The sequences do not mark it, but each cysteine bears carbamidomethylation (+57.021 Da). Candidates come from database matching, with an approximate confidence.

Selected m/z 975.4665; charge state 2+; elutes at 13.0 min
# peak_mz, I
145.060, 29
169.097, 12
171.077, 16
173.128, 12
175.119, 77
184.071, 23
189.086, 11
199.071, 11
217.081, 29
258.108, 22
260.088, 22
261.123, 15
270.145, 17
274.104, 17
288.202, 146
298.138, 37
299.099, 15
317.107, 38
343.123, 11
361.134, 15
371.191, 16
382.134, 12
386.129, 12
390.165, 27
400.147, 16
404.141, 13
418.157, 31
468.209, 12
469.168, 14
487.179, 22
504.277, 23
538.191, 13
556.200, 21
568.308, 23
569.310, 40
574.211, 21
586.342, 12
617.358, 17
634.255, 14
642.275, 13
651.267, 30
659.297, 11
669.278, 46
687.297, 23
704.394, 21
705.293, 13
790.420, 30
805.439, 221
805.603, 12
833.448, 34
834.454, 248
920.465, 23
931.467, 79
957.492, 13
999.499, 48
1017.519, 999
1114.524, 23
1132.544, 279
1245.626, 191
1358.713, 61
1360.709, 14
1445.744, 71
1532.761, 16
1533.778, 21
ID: GSGDTSSLIDPDTSLSELR
Confidence: 99%
Runners-up: none
Modified residues: none; Formula: C79H132N22O35; Calculated mass: 1948.9225 Da; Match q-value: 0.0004; Stretches of unproven order: G1-S2, G3-D4, S16-E17
What each peak is: b2 (145.060); int TS-H2O (171.077); y1 (175.119); b3-H2O (184.071); int TS (189.086); int DT-H2O (199.071); int DT (217.081); int SGD (260.088); int GDT (274.104); y2 (288.202); b4-H2O (299.099); b4 (317.107); int SGDT (361.134); b5-H2O (400.147); b5 (418.157); b6-H2O (487.179); y4 (504.277); b7-H2O (574.211); y5 (617.358); b8-H2O (687.297); y6 (704.394); y7 (805.439); y8 (920.465); y9-H2O (999.499); y9 (1017.519); y10-H2O (1114.524); y10 (1132.544); y11 (1245.626); y12 (1358.713); y13 (1445.744)

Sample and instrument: Proteolysis was carried out with trypsin. The experiment used Orbitrap Fusion Lumos as its mass spectrometer.